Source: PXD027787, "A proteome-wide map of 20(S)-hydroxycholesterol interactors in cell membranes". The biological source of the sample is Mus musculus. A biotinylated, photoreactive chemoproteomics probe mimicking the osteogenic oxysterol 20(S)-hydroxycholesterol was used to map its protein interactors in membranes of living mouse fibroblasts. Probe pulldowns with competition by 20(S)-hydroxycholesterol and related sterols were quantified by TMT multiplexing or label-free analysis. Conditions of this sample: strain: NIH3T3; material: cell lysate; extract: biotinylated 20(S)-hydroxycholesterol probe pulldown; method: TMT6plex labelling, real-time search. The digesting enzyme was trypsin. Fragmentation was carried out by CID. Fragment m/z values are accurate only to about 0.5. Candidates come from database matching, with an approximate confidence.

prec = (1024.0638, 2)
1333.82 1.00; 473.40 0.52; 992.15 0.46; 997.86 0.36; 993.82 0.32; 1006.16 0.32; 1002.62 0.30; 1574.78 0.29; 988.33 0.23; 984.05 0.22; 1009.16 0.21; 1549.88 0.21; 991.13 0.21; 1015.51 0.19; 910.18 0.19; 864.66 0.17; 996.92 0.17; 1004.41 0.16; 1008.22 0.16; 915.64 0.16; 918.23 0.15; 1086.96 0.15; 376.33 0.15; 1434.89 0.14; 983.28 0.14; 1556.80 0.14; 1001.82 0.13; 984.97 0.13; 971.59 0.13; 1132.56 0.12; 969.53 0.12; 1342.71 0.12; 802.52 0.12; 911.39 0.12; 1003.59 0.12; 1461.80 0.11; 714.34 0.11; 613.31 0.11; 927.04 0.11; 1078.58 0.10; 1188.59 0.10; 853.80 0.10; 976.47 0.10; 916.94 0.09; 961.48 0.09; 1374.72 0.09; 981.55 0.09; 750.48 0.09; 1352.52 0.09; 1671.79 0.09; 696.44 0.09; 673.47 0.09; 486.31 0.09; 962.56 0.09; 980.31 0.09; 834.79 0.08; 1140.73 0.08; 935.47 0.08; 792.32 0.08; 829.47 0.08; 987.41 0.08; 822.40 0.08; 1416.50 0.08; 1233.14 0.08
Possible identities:
* LDGLVDTPTGYIESLPK[TMT6plex] - 0.99
Elemental formula: C90[13C]4H152N19[15N]O30
Calculated monoisotopic mass: 2046.1088 Da
From protein: Nucleosome assembly protein 1-like 1 (Nap1l1, P28656)
Observed mass: 2046.113 Da
Peak assignments: 376.33: y1+, 473.40: y2+, 613.31: b6+, 673.47: y4+, 696.44: b7-H2O+, 714.34: b7+, 802.52: y5+, 910.18: y15++, 915.64: y6+, 969.53: b10+, 1078.58: y7+, 1132.56: b11+, 1333.82: y10+, 1374.72: b13+, 1434.89: y11+, 1461.80: b14+, 1549.88: y12+, 1556.80: b15-H2O+, 1574.78: b15+, 1671.79: b16+